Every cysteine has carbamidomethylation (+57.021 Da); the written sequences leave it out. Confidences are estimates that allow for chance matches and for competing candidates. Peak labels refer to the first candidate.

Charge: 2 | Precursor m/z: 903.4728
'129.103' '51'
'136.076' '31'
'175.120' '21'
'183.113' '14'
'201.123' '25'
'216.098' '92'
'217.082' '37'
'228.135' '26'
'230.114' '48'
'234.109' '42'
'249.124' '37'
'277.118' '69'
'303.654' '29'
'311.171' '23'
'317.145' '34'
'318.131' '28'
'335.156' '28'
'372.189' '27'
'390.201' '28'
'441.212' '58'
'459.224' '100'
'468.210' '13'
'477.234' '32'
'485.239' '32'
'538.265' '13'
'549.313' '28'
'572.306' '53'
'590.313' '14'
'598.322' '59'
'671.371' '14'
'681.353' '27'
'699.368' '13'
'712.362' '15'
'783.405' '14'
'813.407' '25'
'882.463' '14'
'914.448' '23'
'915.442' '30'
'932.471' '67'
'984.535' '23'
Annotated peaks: int LS-H2O 183.113; int LS 201.123; y2-H2O 216.098; y2-NH3 217.082; int NL 228.135; y2 234.109; a2 249.124; b2 277.118; y3-H2O 317.145; y3-NH3 318.131; y3 335.156; b3-H2O 372.189; b3 390.201; b4-H2O 459.224; b4 477.234; int PSSVN 485.239; b5-H2O 572.306; b5 590.313; int PSSVNL 598.322; b6-H2O 671.371; y9-H2O 914.448; y9-NH3 915.442; y9 932.471
Candidates: {"EFLSIVANPSSVNLTNT": 0.90}
Mods: none | Formula: C79H128N20O28 | Error: +5.7 ppm | Share of listed intensity explained: 67% | Stretches of unproven order: E1-F2, V6-N8, P9-L14, N16-T17

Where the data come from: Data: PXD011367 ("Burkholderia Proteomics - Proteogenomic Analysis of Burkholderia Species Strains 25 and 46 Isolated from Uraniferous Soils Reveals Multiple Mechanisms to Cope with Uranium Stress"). Sample origin: Burkholderia sp. H5.7(2011). Protease used: trypsin. Acquisition instrument: Q Exactive.